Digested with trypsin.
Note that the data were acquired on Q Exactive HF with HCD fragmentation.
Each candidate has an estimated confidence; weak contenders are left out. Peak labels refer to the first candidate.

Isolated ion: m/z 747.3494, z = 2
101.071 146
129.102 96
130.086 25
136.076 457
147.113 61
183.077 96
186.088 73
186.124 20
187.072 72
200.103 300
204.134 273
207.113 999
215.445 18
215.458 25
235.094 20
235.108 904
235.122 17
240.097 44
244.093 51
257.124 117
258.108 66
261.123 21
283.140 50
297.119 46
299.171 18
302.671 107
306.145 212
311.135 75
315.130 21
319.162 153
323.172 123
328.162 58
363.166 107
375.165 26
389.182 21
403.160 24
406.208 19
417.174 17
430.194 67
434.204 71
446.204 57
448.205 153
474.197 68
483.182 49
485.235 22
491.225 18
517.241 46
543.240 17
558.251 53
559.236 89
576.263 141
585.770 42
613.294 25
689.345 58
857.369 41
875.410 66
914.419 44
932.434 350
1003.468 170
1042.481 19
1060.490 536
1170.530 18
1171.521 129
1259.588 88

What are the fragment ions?
y1 +K	147.113
y2 +G	204.134
y3 +D	319.162
y4 +E	448.205
y5 +Q	576.263
y6 +L	689.345
y8 +EG	875.410
y9 +G	932.434
y10 +A	1003.468
y11 +G	1060.490
y13 +AQ	1259.588
b2 +AY	235.108
b3 +A	306.145
b4 +Q	434.204
b5 +G	491.225
y1-H2O	129.102
y1-NH3	130.086
y2-H2O	186.124
y4-H2O	430.194
y5-H2O	558.251
y5-NH3	559.236
y9-H2O	914.419
y11-H2O	1042.481
y12-H2O	1170.530
y12-NH3	1171.521
y12-H2O^2	585.770
b4-NH3	417.174
b5-NH3	474.197
a2	207.113
a4	406.208
int QG	186.088
int GE	187.072
int AQ	200.103
int QE-H2O	240.097
int GEG	244.093
int AQG	257.124
int QE	258.108
int GLQ	299.171
int GAGE	315.130
int AQGA	328.162
int YAQ	363.166
imm. Q	101.071
imm. Y	136.076

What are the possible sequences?
AYAQGAGEGLQEDGK (99%)

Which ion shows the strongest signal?
The peak at m/z 207.113 comes from a2, that is, the first 2 residues (AY), charge 1+, minus CO.

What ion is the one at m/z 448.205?
At m/z 448.205: y4, corresponding to the last 4 residues (EDGK), charge 1+.

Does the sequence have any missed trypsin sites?
No, none.

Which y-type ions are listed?
y1, y2, y3, y4, y5, y6, y8, y9, y10, y11 and y13.